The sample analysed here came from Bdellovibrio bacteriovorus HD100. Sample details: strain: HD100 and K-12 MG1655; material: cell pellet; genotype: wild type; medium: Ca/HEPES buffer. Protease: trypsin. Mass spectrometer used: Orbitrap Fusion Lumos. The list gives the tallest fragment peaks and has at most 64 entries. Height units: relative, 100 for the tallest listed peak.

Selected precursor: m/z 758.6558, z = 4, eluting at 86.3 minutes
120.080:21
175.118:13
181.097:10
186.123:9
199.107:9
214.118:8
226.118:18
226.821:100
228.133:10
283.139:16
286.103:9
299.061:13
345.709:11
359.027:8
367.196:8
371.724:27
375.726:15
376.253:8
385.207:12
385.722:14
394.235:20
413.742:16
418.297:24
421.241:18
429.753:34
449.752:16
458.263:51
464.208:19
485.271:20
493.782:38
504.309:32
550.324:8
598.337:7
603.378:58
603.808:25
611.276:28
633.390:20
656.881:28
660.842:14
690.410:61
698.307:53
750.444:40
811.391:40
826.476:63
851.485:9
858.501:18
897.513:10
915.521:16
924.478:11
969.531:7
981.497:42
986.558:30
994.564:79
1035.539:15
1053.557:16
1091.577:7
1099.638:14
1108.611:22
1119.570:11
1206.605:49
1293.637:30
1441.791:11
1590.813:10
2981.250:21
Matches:
1) [TMTpro]-ITNGPAGALNVEPTVSPQGLLSFSSDR (prob. 99%)
Elemental formula: C126[13C]7H216N34[15N]2O44; Calculated monoisotopic mass: 3030.5947 Da; Error: -0.2 ppm; Share of listed intensity explained: 40%; Backbone bonds with an ion: 17 of 26; From protein: Tol-Pal system protein TolB (tolB, Q6MRB2); Residues: 305-331; Precursor neutral mass: 3030.594 Da; Order not shown by the fragments: T2-N3, P5-A6, N10-E12, P13-V15, P17-Q18, S24-D26
Matched peaks:
120.080:21 "immonium F"
175.118:13 "y1"
181.097:10 "?"
186.123:9 "?"
199.107:9 "?"
214.118:8 "?"
226.118:18 "int. GPA"
226.821:100 "?"
228.133:10 "?"
283.139:16 "int. PQG"
286.103:9 "?"
299.061:13 "?"
345.709:11 "?"
359.027:8 "?"
367.196:8 "?"
371.724:27 "?"
375.726:15 "?"
376.253:8 "?"
385.207:12 "int. PTVS"
385.722:14 "?"
394.235:20 "?"
413.742:16 "?"
418.297:24 "b1"
421.241:18 "?"
429.753:34 "?"
449.752:16 "?"
458.263:51 "?"
464.208:19 "y4"
485.271:20 "?"
493.782:38 "?"
504.309:32 "?"
550.324:8 "?"
598.337:7 "?"
603.378:58 "?"
603.808:25 "y11++"
611.276:28 "y5"
633.390:20 "b3"
656.881:28 "?"
660.842:14 "?"
690.410:61 "b4"
698.307:53 "y6"
750.444:40 "?"
811.391:40 "y7"
826.476:63 "?"
851.485:9 "?"
858.501:18 "b6"
897.513:10 "b7-H2O"
915.521:16 "b7"
924.478:11 "y8"
969.531:7 "b8-NH3"
981.497:42 "y9"
986.558:30 "b8"
994.564:79 "?"
1035.539:15 "?"
1053.557:16 "?"
1091.577:7 "?"
1099.638:14 "b9"
1108.611:22 "?"
1119.570:11 "?"
1206.605:49 "y11"
1293.637:30 "y12"
1441.791:11 "b12"
1590.813:10 "y15"
2981.250:21 "?"
Further peaks fit a co-eluting peptide: [TMTpro]-AQVFTDSLNPAPLEALAGR (3+, m/z 758.75): b2 504.31, b3 603.38, b4 750.44, y8 826.48, y10 994.56, b7 1053.56, y11 1108.61